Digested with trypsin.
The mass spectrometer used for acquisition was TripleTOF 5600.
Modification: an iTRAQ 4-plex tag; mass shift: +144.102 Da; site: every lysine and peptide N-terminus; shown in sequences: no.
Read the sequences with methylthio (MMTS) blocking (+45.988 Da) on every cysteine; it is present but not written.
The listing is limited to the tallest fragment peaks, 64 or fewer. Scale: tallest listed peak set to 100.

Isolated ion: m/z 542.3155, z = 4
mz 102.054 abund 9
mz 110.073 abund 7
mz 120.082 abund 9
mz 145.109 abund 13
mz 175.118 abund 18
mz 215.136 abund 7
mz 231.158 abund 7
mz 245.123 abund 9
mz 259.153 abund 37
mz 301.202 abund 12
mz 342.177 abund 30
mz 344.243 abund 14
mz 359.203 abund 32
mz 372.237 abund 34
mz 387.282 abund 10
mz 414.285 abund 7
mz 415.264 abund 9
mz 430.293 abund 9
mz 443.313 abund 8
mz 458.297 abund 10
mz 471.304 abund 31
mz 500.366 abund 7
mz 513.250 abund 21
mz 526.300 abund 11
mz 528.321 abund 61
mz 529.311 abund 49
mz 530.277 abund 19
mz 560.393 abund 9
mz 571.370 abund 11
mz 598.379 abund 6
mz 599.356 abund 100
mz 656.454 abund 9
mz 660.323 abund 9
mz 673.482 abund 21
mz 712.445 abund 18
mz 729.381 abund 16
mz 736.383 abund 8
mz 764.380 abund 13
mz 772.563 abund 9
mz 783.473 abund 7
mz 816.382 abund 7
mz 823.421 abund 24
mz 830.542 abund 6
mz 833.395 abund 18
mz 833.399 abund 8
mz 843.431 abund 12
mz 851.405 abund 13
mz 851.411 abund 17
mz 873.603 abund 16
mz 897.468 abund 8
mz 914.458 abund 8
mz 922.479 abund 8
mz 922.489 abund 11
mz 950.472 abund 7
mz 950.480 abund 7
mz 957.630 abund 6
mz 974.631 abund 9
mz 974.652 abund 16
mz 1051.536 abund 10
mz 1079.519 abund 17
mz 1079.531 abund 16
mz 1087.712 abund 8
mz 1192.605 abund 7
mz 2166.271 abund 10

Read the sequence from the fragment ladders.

The neutral mass of the precursor (m/z 542.3155, 4+) is 2165.233 Da.

y ions read from the C-terminal end; the starting point is water plus a proton (19.018):
y1 175.118: +156.100 = R
y3 560.393: +385.275 = a mass that would fit K(+144.10) + L/I
y4 673.482: +113.089 = L/I
y5 772.563: +99.081 = V
y6 873.603: +101.040 = T
y7 974.652: +101.049 = T
Step from the last y ion to MH+: 1191.59 = residues not identified by this step

From a start of one proton (1.007), the b ions read from the N-terminal end:
b1 259.153: +258.146 = N with the terminal +144.10
b3 530.277: +271.124 = a mass that would fit D + R
b5 764.380: +234.103 = a mass that would fit A + Y, or F + S, or H + P
b6 851.411: +87.031 = S
b7 950.480: +99.069 = V
b8 1079.519: +129.039 = E
b9 1192.605: +113.086 = L/I

From these steps alone: N<gap 271.124><gap 234.103>SVELTTVL<gap 385.275>R. L = Leu or Ile.

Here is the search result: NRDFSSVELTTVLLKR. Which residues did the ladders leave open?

Gap 271.124 -> RD (271.128)
Gap 234.103 -> FS (234.100)
Gap 385.275 -> LK(itraq4) (385.281)
Whole peptide: calculated 2165.241 Da, measured 2165.233.

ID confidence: 99%
What each peak is: y1 (175.12), y3 (560.39), y4 (673.48), y5 (772.56), y6 (873.60), y7 (974.65), y8 (1087.71), b1 (259.15), b3 (530.28), b5 (764.38), b6 (851.41), b7 (950.48), b8 (1079.52), b9 (1192.61), y2-NH3 (430.29), y4-NH3 (656.45), y7-NH3 (957.63), b3-NH3 (513.25), b4-NH3 (660.32), b6-H2O (833.40), a1 (231.16), a5 (736.38), a6 (823.42), a7 (922.49), imm. E (102.05), imm. F (120.08), tag ion (145.11)
Another precursor seems to contribute: NIVGAIANEAGIPSR, 3+, precursor 542.64. Ions: y3 (359.20), b2 (372.24), b3 (471.30), b4 (528.32), y5 (529.31), b6 (712.45), y8 (843.43)